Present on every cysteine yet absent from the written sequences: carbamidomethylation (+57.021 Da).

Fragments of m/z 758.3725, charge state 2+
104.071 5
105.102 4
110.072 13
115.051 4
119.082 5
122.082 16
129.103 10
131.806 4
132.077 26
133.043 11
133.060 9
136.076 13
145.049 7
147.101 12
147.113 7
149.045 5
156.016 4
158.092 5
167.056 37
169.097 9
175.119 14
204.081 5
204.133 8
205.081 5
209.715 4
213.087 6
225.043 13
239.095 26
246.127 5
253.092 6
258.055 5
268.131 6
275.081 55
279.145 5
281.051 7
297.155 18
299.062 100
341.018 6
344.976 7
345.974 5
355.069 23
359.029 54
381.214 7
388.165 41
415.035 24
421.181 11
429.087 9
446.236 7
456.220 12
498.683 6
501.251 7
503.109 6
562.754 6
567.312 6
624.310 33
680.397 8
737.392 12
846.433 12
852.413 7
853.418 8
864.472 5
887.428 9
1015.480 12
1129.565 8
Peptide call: NCLLYDIPAHDGK, high
Modified residues: only the fixed ones | Chemical formula: C66H102N18O21S | Theoretical neutral mass: 1514.7188 Da | Precursor mass error: +7.7 ppm | Explained intensity: 30% | Bond coverage: 9 of 12 | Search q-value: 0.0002 | From protein: Ion transport domain-containing protein (CHLRE_02g112200v5, A0A2K3E314) | Location: 1088-1100 | Protein's organism: Chlamydomonas reinhardtii | Stretches of unproven order: N1-C2, P8-A9, H10-D11
Explained peaks:
104.071 5 ?
105.102 4 ?
110.072 13 Imm-H
115.051 4 ?
119.082 5 ?
122.082 16 ?
129.103 10 y1-H2O
131.806 4 ?
132.077 26 ?
133.043 11 Imm-C(cam)
133.060 9 ?
136.076 13 Imm-Y
145.049 7 ?
147.101 12 ?
147.113 7 y1
149.045 5 ?
156.016 4 ?
158.092 5 ?
167.056 37 ?
169.097 9 ?
175.119 14 ?
204.081 5 ?
204.133 8 y2
205.081 5 ?
209.715 4 ?
213.087 6 ?
225.043 13 ?
239.095 26 ?
246.127 5 ?
253.092 6 ?
258.055 5 b2-NH3
268.131 6 ?
275.081 55 b2
279.145 5 ?
281.051 7 ?
297.155 18 ?
299.062 100 ?
341.018 6 ?
344.976 7 ?
345.974 5 ?
355.069 23 ?
359.029 54 ?
381.214 7 ?
388.165 41 b3
415.035 24 ?
421.181 11 internal PAHD
429.087 9 ?
446.236 7 ?
456.220 12 y4
498.683 6 ?
501.251 7 b4
503.109 6 ?
562.754 6 ?
567.312 6 ?
624.310 33 y6
680.397 8 ?
737.392 12 y7
846.433 12 ?
852.413 7 y8
853.418 8 ?
864.472 5 ?
887.428 9 ?
1015.480 12 y9
1129.565 8 ?

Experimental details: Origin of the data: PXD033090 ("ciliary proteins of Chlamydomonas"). Species: Chlamydomonas reinhardtii. Sample conditions: strain: 21gr (CC-1690, mt+); genotype: wild type; material: cilia. Proteins were digested with trypsin. Mass spectrometer: Q Exactive HF. Fragmentation method: HCD.